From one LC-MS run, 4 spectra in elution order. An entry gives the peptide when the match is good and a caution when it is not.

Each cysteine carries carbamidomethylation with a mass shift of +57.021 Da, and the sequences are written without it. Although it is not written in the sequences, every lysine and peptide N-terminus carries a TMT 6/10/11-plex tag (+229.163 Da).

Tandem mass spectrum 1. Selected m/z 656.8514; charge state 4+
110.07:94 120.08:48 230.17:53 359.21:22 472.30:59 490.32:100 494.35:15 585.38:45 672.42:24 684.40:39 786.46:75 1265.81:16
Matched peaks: y3 490.32, y5 684.40, b1 359.21, b2 472.30, b3 585.38, b4 672.42, b5 786.46, H immonium 110.07, F immonium 120.08, intact tag 230.17
First choice: ELLSNPGTFIHTNWTGHGGK
Posterior probability: 90%
Modifications: only the fixed ones; Monoisotopic mass: 2623.3913 Da; Bond coverage: 7 of 19; Termini: one end was not made by the enzyme

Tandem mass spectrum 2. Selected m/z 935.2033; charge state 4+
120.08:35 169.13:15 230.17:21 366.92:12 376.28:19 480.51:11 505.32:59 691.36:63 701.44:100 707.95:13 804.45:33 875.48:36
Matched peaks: y1 376.28, y2 505.32, y4 701.44, b5 691.36, b6 804.45, b7 875.48, F immonium 120.08, intact tag 230.17
First choice: AFAGDIANQCASDAVQIFGGN(deam)GFNSEYPVEK at M+2
Posterior probability: 40%
Close rivals: AFAGDIANQCASDAVQIFGGNGFN(deam)SEYPVEK at M+2 (confidence 5%); AFAGDIAN(deam)QCASDAVQIFGGNGFNSEYPVEK at M+2 (confidence 5%)

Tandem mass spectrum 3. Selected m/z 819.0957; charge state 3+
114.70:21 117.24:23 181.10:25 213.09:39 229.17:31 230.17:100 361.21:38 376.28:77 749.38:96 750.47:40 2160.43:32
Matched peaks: y1 376.28, y4 750.47, b1 361.21, b5 749.38, int PD 213.09, intact tag 230.17
First choice: MPFSGPTISMPDVDFNLK at M+1
Posterior probability: 60%

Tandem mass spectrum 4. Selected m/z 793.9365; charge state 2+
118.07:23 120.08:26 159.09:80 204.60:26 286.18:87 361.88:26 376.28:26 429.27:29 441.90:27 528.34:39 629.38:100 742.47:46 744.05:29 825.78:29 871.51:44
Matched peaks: y3 286.18, b3 429.27, b4 528.34, b5 629.38, b6 742.47, b7 871.51, F immonium 120.08, W immonium 159.09
First choice: AAGVTIEPFWPGL
Posterior probability: 99%
Modifications: only the fixed ones; Monoisotopic mass: 1585.8707 Da; Bond coverage: 6 of 12; Termini: one end was not made by the enzyme

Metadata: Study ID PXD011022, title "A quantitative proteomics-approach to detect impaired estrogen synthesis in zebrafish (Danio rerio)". Sample: Danio rerio. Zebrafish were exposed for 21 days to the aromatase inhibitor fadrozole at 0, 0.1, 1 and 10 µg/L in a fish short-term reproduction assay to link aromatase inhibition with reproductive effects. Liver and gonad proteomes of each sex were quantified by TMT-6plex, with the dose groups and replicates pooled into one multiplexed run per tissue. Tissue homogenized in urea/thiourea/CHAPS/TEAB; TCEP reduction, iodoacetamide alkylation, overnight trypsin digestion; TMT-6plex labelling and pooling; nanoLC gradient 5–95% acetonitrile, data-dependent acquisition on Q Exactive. Recorded for this sample: material: liver; time: 21 days exposure. Protease used: trypsin. Measurements were performed with Q Exactive as the instrument.